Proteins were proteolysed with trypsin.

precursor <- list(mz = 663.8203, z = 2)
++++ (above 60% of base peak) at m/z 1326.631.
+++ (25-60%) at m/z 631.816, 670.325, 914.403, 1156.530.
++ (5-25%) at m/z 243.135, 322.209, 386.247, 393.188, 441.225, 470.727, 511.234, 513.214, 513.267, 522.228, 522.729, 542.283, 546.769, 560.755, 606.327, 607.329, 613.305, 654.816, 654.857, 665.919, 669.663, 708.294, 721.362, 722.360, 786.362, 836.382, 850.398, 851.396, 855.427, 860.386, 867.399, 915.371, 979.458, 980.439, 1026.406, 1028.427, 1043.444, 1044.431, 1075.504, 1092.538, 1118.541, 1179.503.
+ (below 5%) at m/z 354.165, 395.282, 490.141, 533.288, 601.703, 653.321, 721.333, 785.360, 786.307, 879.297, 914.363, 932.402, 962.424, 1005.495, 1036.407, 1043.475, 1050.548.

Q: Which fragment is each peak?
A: 1326.631 parent, 1156.530 y9, 914.403 y7, 670.325 y5, 1043.444 y8, 654.816 parent-H2O++, 613.305 y4, 522.729 y8++ M+1, 513.214 y8-H2O++, 1092.538 y9-CH4SO, 393.188 y6++, 721.362 y6-CH4SO, 522.228 y8++, 1026.406 y8-NH3, 542.283 b5, 785.360 y6

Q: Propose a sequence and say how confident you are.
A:
#1 GLLEEDGYRM(ox)K 99%

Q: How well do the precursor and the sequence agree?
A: Referenced to the computed m/z of 663.8216, the error is -1.9 ppm.

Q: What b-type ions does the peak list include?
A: b5.

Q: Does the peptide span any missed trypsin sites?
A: 1, C-terminal to R9.